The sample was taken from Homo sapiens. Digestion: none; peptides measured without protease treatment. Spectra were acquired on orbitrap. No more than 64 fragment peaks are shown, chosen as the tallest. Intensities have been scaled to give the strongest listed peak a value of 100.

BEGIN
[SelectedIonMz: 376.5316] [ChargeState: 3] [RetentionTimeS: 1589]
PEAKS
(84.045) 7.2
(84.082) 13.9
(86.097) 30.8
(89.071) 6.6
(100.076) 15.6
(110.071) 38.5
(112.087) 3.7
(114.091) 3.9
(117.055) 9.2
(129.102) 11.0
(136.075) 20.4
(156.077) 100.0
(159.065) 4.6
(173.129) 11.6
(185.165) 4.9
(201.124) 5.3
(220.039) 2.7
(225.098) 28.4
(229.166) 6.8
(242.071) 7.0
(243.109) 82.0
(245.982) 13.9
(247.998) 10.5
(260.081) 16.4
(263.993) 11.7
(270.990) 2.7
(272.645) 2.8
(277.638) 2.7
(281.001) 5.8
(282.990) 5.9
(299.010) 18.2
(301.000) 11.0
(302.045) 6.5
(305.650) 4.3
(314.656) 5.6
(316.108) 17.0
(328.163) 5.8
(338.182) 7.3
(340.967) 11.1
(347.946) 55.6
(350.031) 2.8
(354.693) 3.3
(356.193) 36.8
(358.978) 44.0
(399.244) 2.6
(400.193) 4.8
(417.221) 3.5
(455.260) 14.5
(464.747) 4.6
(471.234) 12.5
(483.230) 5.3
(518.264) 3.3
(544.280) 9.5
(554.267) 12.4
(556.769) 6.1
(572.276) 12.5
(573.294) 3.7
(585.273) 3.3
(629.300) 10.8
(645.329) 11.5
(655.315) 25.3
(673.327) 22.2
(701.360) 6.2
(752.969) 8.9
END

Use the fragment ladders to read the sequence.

Charge 3+ and m/z 376.5316 put the neutral mass of the precursor at 1126.573 Da.

y series | from C-terminus | start H2O + H+ (19.018):
y1 156.077: +137.059 = H
y2 243.109: +87.032 = S
y3 356.193: +113.084 = L/I
y4 455.260: +99.067 = V
From the final y ion to the full peptide (MH+): 672.32 = a stretch that the mass alone does not identify

The b series goes from the N-terminus, and its starting value is a proton (1.007):
b 471.234: +470.227 = a stretch that the mass alone does not identify
b 572.276: +101.042 = T
b 673.327: +101.051 = T

So far the sequence reads [470.227 Da]TTVLSH, with masses in place of the unread parts. L is written for L/I.

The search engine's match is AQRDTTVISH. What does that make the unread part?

470.227 = AQRD (calculated 470.224)
Calculated mass 1126.573 Da; observed 1126.573 Da.

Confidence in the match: 0.99
Assigned peaks: 156.077 [y(1)], 243.109 [y(2)], 356.193 [y(3)], 455.260 [y(4)], 464.747 [y(8) 2+], 471.234 [b(4)], 572.276 [b(5)], 673.327 [b(6)], 225.098 [y(2)-H2O], 338.182 [y(3)-H2O], 554.267 [b(5)-H2O], 277.638 [b(5)-H2O 2+], 655.315 [b(6)-H2O], 328.163 [b(6)-H2O 2+], 544.280 [a(5)], 645.329 [a(6)], 173.129 [int TV-CO], 201.124 [int TV], 400.193 [int QRD], 84.045 [immonium Q-NH3], 86.097 [immonium L/I], 110.071 [immonium H], 112.087 [immonium R-NH3]